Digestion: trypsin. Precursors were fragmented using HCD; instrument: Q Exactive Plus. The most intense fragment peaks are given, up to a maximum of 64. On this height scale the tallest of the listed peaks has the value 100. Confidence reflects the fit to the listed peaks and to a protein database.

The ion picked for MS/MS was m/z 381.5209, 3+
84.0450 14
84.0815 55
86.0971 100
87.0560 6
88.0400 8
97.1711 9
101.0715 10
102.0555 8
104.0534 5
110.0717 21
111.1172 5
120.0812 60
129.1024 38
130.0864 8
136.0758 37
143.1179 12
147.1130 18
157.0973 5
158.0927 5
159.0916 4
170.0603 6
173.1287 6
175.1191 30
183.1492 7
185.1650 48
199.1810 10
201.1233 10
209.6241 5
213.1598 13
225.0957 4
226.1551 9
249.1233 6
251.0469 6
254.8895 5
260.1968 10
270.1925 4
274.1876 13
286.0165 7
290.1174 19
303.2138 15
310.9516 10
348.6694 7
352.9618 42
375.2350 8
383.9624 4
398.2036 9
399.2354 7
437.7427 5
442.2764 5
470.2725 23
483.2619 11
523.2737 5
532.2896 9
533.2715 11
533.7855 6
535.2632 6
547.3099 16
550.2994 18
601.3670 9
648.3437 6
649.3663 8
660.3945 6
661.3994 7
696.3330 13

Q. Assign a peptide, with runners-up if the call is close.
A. FEAVYDDKR
Confidence: confident, 99%

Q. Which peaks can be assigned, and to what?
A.
- 175.1191: y1
- 303.2138: y2
- 209.6241: y3^2+
- 533.2715: y4
- 696.3330: y5
- 348.6694: y5^2+
- 398.2036: y6^2+
- 158.0927: y1-NH3
- 249.1233: a2
- 84.0450: imm(E-H2O)
- 84.0815: imm(K-NH3)
- 88.0400: imm(D)
- 102.0555: imm(E)
- 120.0812: imm(F)
- 136.0758: imm(Y)

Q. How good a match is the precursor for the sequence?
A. The theoretical m/z is 381.5207, which gives an error of +0.4 ppm.

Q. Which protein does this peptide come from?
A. Nucleolar protein 14 homolog (l(3)07882, Q9VEJ2), residues 763 to 771.

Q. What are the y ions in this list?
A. y1, y2, y3, y4, y5 and y6.